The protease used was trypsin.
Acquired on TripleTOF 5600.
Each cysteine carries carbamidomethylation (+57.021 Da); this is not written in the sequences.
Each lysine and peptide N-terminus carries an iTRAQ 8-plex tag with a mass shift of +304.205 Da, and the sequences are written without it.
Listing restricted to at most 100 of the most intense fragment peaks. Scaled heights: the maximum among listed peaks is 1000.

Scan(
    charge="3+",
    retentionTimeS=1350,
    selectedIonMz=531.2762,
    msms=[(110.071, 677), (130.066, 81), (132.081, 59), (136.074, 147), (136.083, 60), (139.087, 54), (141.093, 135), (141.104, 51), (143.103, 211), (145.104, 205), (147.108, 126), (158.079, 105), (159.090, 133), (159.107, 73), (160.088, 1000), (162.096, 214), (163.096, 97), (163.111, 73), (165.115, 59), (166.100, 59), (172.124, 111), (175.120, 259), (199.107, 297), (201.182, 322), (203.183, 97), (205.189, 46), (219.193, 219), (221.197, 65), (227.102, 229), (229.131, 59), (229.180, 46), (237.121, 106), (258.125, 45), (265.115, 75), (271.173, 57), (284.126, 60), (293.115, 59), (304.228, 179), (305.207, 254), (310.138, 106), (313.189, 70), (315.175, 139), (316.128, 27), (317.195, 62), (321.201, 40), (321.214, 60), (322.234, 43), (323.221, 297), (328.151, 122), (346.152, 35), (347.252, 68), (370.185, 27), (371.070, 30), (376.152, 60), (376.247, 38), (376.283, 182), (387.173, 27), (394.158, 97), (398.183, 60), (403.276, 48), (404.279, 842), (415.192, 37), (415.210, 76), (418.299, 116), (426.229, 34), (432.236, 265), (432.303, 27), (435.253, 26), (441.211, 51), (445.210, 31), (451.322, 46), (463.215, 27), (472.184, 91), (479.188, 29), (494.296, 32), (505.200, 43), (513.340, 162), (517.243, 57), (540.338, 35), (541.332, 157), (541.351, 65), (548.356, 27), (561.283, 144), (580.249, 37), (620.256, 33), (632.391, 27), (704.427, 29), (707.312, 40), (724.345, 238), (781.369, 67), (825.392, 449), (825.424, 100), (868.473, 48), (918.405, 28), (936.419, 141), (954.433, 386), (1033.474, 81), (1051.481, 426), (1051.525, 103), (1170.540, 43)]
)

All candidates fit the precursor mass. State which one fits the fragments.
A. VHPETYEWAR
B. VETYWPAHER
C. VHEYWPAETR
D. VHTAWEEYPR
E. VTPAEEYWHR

VHPETYEWAR, listed as A.

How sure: firm
What each peak is: imm(H) at 110.07 | imm(Y) at 136.07 | imm(W) at 159.09 | y1 at 175.12 | int PE-CO at 199.11 | int PE at 227.10 | y2-NH3 at 229.13 | int WA at 258.13 | b2 2+ at 271.17 | int YE at 293.12 | int PET-H2O at 310.14 | int EW at 316.13 | int PET at 328.15 | int ETY-H2O at 376.15 | a1 at 376.28 | int ETY at 394.16 | b1 at 404.28 | y3-NH3 at 415.21 | y3 at 432.24 | a2 at 513.34 | y8-H2O 2+ at 517.24 | b2 at 541.33 | y4 at 561.28 | int PETYE at 620.26 | y5-NH3 at 707.31 | y5 at 724.35 | y6 at 825.39 | b5 at 868.47 | y7-H2O at 936.42 | y7 at 954.43 | y8-H2O at 1033.47 | y8 at 1051.48 | y9-H2O at 1170.54